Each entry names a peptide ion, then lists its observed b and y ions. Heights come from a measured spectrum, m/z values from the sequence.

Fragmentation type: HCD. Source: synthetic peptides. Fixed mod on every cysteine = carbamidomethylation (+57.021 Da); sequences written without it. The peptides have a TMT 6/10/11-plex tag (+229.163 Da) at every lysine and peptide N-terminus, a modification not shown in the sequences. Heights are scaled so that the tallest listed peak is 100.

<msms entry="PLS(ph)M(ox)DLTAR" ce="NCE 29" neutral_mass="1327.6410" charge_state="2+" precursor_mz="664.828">
<mz>175.119 246.156 347.204 440.307 460.288 722.350 869.368</mz>
<intensity>59 14 13 22 100 9 6</intensity>
<ion>"y_1" "y_2" "y_3" "b_2" "y_4" "y_6" "b_5"</ion>
</msms>

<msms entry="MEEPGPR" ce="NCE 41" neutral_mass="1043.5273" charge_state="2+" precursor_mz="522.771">
<mz>175.119 272.172 329.193 361.211 426.246 490.253 555.289 619.296 716.349 773.370 870.423</mz>
<intensity>100 5 4 10 48 24 6 28 4 11 13</intensity>
<ion>"y_1" "y_2" "y_3" "b_1" "y_4" "b_2" "y_5" "b_3" "b_4" "b_5" "b_6"</ion>
</msms>

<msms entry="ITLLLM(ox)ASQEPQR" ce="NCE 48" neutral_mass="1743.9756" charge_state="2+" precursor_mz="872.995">
<mz>175.119 303.178 343.254 400.230 444.302 529.273 557.386 657.331 670.470 744.363 783.554 815.401</mz>
<intensity>72 5 86 60 100 3 67 9 42 4 11 9</intensity>
<ion>"y_1" "y_2" "b_1" "y_3" "b_2" "y_4" "b_3" "y_5" "b_4" "y_6" "b_5" "y_7"</ion>
</msms>

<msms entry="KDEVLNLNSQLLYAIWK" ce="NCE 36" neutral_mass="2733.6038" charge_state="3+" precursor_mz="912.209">
<mz>351.731 376.276 416.252 465.787 522.329 562.355 579.350 635.892 675.439 692.914 702.455 736.430 746.476 800.459 831.498 857.001 903.030 909.540 913.543 930.566 995.075 1022.624 1030.593 1043.650 1135.708 1157.693 1270.777 1350.798 1384.820 1464.841 1599.911</mz>
<intensity>13 55 17 17 20 91 73 42 48 45 9 46 59 100 11 68 7 68 28 11 10 47 7 13 20 14 9 7 6 5 4</intensity>
<ion>"b_2(2+)" "y_1" "b_3(2+)" "b_4(2+)" "b_5(2+)" "y_2" "b_6(2+)" "b_7(2+)" "y_3" "b_8(2+)" "b_2" "b_9(2+)" "y_4" "b_10(2+)" "b_3" "b_11(2+)" "y_13(2+)" "y_5" "b_12(2+)" "b_4" "b_13(2+)" "y_6" "b_14(2+)" "b_5" "y_7" "b_6" "b_7" "y_9" "b_8" "y_10" "b_10"</ion>
</msms>

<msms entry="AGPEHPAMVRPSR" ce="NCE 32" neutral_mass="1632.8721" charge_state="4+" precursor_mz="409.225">
<mz>175.119 301.207 305.173 350.859 358.229 361.195 373.211 408.729 409.722 445.240 455.282 457.255 458.250 525.785 584.324 590.306 721.383 816.451</mz>
<intensity>4 4 7 2 22 9 5 15 6 3 2 100 18 5 46 2 3 1</intensity>
<ion>"y_1" "b_1" "y_8(3+)" "y_9(3+)" "b_2" "b_5(2+)" "y_6(2+)" "y_7(2+)" "b_6(2+)" "b_7(2+)" "b_3" "y_8(2+)" "b_11(3+)" "y_9(2+)" "b_4" "y_10(2+)" "b_5" "y_7"</ion>
</msms>

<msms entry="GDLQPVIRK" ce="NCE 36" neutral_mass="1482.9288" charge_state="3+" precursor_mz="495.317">
<mz>376.276 402.219 421.295 515.303 541.866 643.361 841.582</mz>
<intensity>83 83 17 33 100 100 17</intensity>
<ion>"y_1" "b_2" "y_5(2+)" "b_3" "y_7(2+)" "b_4" "y_5"</ion>
</msms>

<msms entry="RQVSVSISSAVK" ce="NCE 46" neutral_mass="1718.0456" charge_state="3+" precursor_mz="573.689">
<mz>193.639 257.669 307.203 350.719 376.276 400.253 443.769 475.344 500.311 514.330 543.827 546.381 613.398 633.413 700.430 720.445 799.499 833.529 886.531 920.561 1086.647 1173.679</mz>
<intensity>5 10 4 38 100 14 45 50 7 5 10 29 6 21 20 35 9 3 23 5 2 2</intensity>
<ion>"b_1(2+)" "b_2(2+)" "b_3(2+)" "b_4(2+)" "y_1" "b_5(2+)" "b_6(2+)" "y_2" "b_7(2+)" "b_2" "b_8(2+)" "y_3" "b_3" "y_4" "b_4" "y_5" "b_5" "y_6" "b_6" "y_7" "b_8" "b_9"</ion>
</msms>

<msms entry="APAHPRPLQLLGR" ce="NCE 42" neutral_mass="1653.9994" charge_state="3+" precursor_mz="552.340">
<mz>175.119 232.140 301.207 303.682 345.224 398.260 398.756 430.259 458.309 469.297 525.333 535.327 586.367 593.862 599.356 606.356 629.381 655.898 677.907 699.451 712.440 740.951 796.504</mz>
<intensity>75 11 84 23 9 12 11 14 12 100 33 14 19 7 60 49 4 21 37 11 5 12 100</intensity>
<ion>"y_1" "y_2" "b_1" "b_4(2+)" "y_3" "b_2" "y_7(2+)" "b_6(2+)" "y_4" "b_3" "y_9(2+)" "b_8(2+)" "y_5" "y_10(2+)" "b_9(2+)" "b_4" "y_11(2+)" "b_10(2+)" "y_12(2+)" "y_6" "b_11(2+)" "b_12(2+)" "y_7"</ion>
</msms>

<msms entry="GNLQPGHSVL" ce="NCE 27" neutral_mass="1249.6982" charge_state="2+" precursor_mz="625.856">
<mz>455.261 467.259 510.775 514.319 560.309 609.336 642.377 796.451 933.510</mz>
<intensity>7 66 100 7 66 48 83 14 3</intensity>
<ion>"y_4" "b_7(2+)" "b_8(2+)" "b_3" "b_9(2+)" "y_6" "b_4" "b_6" "b_7"</ion>
</msms>